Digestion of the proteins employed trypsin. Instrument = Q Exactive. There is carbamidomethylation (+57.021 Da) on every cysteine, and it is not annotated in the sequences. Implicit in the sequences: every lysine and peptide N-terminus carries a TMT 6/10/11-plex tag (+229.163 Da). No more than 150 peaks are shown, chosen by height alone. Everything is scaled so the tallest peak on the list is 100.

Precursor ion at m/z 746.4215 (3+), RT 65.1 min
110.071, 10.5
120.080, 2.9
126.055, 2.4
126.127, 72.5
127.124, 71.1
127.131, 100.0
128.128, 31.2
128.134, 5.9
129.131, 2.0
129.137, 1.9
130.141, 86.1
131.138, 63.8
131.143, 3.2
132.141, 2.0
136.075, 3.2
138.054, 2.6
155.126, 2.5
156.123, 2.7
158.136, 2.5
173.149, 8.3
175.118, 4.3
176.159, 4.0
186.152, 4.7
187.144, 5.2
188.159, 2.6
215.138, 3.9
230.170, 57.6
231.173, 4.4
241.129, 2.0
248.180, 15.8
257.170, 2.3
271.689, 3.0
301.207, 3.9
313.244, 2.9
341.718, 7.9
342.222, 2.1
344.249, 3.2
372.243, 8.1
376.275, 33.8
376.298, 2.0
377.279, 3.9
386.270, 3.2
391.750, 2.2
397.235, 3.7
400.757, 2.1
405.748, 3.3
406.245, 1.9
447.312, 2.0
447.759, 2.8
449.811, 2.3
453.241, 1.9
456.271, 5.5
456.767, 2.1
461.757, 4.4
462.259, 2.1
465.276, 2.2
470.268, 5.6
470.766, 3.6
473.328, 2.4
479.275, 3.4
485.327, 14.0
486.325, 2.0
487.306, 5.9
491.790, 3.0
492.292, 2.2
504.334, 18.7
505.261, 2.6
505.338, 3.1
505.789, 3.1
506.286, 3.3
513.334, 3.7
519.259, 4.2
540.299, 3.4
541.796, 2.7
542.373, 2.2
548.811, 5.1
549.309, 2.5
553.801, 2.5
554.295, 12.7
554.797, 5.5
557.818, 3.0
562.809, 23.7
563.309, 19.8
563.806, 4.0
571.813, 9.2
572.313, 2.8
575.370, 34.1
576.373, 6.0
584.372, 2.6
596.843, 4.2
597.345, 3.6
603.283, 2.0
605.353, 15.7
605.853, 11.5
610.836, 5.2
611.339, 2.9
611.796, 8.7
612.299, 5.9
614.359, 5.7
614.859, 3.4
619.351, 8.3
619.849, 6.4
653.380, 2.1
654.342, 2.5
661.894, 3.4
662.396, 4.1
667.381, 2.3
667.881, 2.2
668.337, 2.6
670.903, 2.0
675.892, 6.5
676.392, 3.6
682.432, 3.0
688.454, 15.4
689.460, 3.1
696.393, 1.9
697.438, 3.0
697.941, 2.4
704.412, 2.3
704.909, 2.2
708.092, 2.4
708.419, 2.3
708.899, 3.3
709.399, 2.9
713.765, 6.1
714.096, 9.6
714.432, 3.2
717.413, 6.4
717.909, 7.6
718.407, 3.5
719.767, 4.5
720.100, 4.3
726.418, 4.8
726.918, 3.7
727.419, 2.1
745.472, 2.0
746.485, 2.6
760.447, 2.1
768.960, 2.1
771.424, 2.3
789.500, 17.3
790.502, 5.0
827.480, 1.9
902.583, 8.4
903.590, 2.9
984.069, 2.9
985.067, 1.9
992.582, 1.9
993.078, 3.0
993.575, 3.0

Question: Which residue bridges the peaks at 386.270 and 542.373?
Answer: Observed difference: 156.103. Matching residue: arginine (R). Residue mass: 156.101.

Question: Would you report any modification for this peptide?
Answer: Yes. On the peptide: phosphorylation on S4.

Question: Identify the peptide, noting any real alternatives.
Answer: RRAS[Phospho]QEANLLTLAQK, probability 99%

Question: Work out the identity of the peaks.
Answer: y1 +K = 376.28, y2 +Q = 504.33, y3 +A = 575.37, y4 +L = 688.45, y5 +T = 789.50, y6 +L = 902.58, b1 +R = 386.27, b2 +R = 542.37, b2^2 = 271.69, b6^2 = 519.26, b8^2 +AN = 611.80, b9^2 +L = 668.34, y2-H2O = 486.33, y2-NH3 = 487.31, b4-H3PO4 = 682.43, b4-H3PO4^2 = 341.72, b5-H3PO4^2 = 405.75, b6-H3PO4^2 = 470.27, b7-H3PO4^2 = 505.79, b8-H3PO4^2 = 562.81, b8-NH3^2 = 603.28, b9-H3PO4^2 = 619.35, b10-H3PO4^2 = 675.89, b11-H3PO4^2 = 726.42, precursor-H3PO4^3 = 713.77, tag ion = 230.17, reporter = 126.13, reporter = 127.12, reporter = 127.13, reporter = 128.13, reporter = 128.13, reporter = 129.13, reporter = 129.14, reporter = 130.14, reporter = 131.14, reporter = 131.14, reporter 13C = 132.14, tag ion 13C = 231.17, b4-H3PO4^2 13C = 342.22, y1 13C = 377.28, b6-H3PO4^2 13C = 470.77, y2 13C = 505.34, b7-H3PO4^2 13C = 506.29, b8-H3PO4^2 13C = 563.31, b8-H3PO4^2 13C2 = 563.81, y3 13C = 576.37, b8^2 13C = 612.30, b9-H3PO4^2 13C = 619.85, b10-H3PO4^2 13C = 676.39, y4 13C = 689.46, precursor-H3PO4^3 13C = 714.10, precursor-H3PO4^3 13C2 = 714.43, b11-H3PO4^2 13C = 726.92, b11-H3PO4^2 13C2 = 727.42, y5 13C = 790.50, y6 13C = 903.59

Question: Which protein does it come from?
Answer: Mitotic deacetylase-associated SANT domain protein (MIDEAS, Q6PJG2), residues 458 to 472.

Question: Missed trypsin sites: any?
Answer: 2, located after R1 and R2.

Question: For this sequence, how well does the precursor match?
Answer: Taking 746.4226 as the calculated m/z, the error equals -1.4 ppm.

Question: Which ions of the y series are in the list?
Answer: y1, y2, y3, y4, y5 and y6.